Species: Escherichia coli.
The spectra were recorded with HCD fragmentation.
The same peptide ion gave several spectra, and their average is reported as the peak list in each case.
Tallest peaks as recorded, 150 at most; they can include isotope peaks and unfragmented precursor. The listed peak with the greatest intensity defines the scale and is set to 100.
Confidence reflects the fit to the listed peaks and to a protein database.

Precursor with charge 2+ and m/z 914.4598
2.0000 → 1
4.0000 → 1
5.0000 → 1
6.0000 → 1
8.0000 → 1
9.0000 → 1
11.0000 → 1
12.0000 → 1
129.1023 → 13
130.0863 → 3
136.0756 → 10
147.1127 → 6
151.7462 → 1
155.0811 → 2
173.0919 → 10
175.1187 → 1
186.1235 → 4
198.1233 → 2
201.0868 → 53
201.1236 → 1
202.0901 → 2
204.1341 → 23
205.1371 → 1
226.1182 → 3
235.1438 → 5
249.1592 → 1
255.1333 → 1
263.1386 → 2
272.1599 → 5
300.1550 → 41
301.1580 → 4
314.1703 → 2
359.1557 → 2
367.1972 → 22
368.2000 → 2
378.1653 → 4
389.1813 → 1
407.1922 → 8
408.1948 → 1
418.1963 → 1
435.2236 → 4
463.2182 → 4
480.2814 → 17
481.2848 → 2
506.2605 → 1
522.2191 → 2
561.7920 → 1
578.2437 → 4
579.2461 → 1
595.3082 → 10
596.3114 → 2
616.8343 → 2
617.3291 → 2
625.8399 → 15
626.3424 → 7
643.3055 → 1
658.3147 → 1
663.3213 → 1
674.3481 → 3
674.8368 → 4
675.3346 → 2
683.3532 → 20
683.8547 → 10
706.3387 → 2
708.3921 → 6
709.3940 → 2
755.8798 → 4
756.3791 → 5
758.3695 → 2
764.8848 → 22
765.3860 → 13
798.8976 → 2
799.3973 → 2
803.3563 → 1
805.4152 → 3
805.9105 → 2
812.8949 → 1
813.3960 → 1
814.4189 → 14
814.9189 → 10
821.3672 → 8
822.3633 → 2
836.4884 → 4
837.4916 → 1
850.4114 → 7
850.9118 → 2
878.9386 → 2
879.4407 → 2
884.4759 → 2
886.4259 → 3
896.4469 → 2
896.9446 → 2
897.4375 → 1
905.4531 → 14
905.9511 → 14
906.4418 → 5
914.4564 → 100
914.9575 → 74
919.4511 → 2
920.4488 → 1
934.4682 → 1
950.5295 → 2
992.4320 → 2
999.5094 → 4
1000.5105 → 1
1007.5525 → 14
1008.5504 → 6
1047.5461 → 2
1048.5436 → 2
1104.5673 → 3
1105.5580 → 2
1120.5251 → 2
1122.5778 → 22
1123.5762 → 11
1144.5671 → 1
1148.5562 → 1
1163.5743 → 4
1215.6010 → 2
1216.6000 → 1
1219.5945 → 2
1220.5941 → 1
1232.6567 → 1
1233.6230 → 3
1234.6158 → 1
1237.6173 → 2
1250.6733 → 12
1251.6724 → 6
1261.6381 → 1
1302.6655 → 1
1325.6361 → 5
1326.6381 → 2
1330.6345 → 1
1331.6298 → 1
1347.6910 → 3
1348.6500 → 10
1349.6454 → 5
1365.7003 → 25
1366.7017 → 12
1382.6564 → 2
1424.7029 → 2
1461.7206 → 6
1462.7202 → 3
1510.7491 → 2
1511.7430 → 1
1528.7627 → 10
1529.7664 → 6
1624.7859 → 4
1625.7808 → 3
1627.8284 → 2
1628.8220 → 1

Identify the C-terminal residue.
Lysine [K].

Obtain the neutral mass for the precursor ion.
1826.905 Da, found by subtracting 1.00728 from the m/z and multiplying the difference by 2.

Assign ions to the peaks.
147.1127 (y1 +K) | 204.1341 (y2 +G) | 367.1972 (y3 +Y) | 480.2814 (y4 +L) | 595.3082 (y5 +D) | 708.3921 (y6 +L) | 836.4884 (y7 +K) | 950.5295 (y8 +N) | 1007.5525 (y9 +G) | 1122.5778 (y10 +D) | 561.7920 (y10^2) | 1250.6733 (y11 +K) | 625.8399 (y11^2) | 1365.7003 (y12 +N[+0.9840]) | 683.3532 (y12^2) | 1528.7627 (y13 +Y) | 764.8848 (y13^2) | 1627.8284 (y14 +V) | 814.4189 (y14^2) | 878.9386 (y15^2 +E) | 201.0868 (b2 +AE) | 300.1550 (b3 +V) | 463.2182 (b4 +Y) | 578.2437 (b5 +N[+0.9840]) | 706.3387 (b6 +K) | 821.3672 (b7 +D) | 992.4320 (b9 +GN) | 1120.5251 (b10 +K) | 1461.7206 (b13 +LDL) | 1624.7859 (b14 +Y) | 812.8949 (b14^2) | 129.1023 (y1-18) | 130.0863 (y1-17) | 186.1235 (y2-18) | 1104.5673 (y10-18) | 1232.6567 (y11-18) | 616.8343 (y11-18^2) | 1347.6910 (y12-18) | 674.3481 (y12-18^2) | 1510.7491 (y13-18) | 755.8798 (y13-18^2) | 756.3791 (y13-17^2) | 805.4152 (y14-18^2) | 803.3563 (b7-18) | 1215.6010 (b11-18) | 1330.6345 (b12-18) | 173.0919 (a2) | 272.1599 (a3) | 435.2236 (a4) | 905.4531 (precursor-18^2) | 914.4564 (precursor^2) | 235.1438 (internal-VY-28) | 263.1386 (internal-VY) | 359.1557 (internal-N[+0.9840]KD) | 378.1653 (internal-VYN[+0.9840]) | 407.1922 (internal-YN[+0.9840]K) | 506.2605 (internal-VYN[+0.9840]K) | 522.2191 (internal-YN[+0.9840]KD) | 136.0756 (imm. Y) | 202.0901 (b2+i) | 205.1371 (y2+i) | 301.1580 (b3+i) | 368.2000 (y3+i) | 408.1948 (internal-YN[+0.9840]K+i) | 481.2848 (y4+i) | 579.2461 (b5+i) | 596.3114 (y5+i) | 617.3291 (y11-18^2+i) | 626.3424 (y11^2+i) | 683.8547 (y12^2+i) | 709.3940 (y6+i) | 765.3860 (y13^2+i) | 805.9105 (y14-18^2+i) | 813.3960 (b14^2+i) | 814.9189 (y14^2+i) | 822.3633 (b7+i) | 837.4916 (y7+i) | 879.4407 (y15^2+i) | 905.9511 (precursor-18^2+i) | 906.4418 (precursor-18^2+2i) | 914.9575 (precursor^2+i) | 1008.5504 (y9+i) | 1105.5580 (y10-18+i) | 1123.5762 (y10+i) | 1216.6000 (b11-18+i) | 1251.6724 (y11+i) | 1331.6298 (b12-18+i) | 1366.7017 (y12+i) | 1462.7202 (b13+i) | 1511.7430 (y13-18+i) | 1529.7664 (y13+i) | 1625.7808 (b14+i) | 1628.8220 (y14+i)

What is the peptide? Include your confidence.
  AEVYN[+0.9840]KDGNKLDLYGK - very high